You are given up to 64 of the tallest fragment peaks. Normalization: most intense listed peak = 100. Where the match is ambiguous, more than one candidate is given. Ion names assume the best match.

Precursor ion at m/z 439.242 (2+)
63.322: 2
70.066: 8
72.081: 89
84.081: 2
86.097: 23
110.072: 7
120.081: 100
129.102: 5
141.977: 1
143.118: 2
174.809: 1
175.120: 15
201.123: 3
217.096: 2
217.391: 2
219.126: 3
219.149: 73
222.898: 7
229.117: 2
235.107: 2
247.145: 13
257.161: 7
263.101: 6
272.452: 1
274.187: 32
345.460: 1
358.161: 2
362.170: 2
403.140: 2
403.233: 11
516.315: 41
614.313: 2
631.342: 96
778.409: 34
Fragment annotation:
175.120	y(1)
274.187	y(2)
403.233	y(3)
516.315	y(4)
631.342	y(5)
778.409	y(6)
247.145	b(2)
362.170	b(3)
257.161	y(2)-NH3
614.313	y(5)-NH3
219.149	a(2)
201.123	internal DL-CO
229.117	internal DL
235.107	internal FD-CO
263.101	internal FD
358.161	internal DLE
72.081	immonium V
86.097	immonium L/I
120.081	immonium F
Best candidate: VFDLEVR (99%)
Mods: none | Formula: C40H64N10O12 | Calculated mass: 876.4705 Da | Explained intensity: 92% | Bond coverage: 6 of 6 | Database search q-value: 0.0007 | Protein match: 2,3-bisphosphoglycerate-independent phosphoglycerate mutase (BJF96_g4189, A0A2J8C680) | Organism: Verticillium dahliae | Residues the ladder does not order: none

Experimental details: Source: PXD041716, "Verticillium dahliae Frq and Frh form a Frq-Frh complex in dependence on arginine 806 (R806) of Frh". Species sampled: Verticillium dahliae JR2. Proteins were digested with trypsin. Mass spectrometer: Q Exactive HF. Multiply charged fragments may be listed at their singly charged m/z, since the data were charge-deconvoluted.